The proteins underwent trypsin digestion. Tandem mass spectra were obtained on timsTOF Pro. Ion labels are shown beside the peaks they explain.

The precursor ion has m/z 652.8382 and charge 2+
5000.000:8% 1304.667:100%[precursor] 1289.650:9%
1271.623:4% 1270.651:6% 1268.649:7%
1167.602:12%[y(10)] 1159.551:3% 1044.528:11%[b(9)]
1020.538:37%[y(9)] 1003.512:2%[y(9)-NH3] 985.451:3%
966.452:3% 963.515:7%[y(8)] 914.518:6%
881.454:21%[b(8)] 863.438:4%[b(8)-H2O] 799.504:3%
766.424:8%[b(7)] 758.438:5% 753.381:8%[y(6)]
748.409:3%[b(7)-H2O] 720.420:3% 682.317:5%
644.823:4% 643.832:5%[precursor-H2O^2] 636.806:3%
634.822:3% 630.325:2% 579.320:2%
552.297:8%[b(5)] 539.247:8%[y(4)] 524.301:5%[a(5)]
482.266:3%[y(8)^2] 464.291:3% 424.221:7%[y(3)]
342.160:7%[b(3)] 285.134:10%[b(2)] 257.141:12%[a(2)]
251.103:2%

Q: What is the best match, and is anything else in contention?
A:
1. HFGPITIDYNK (very high, 99%)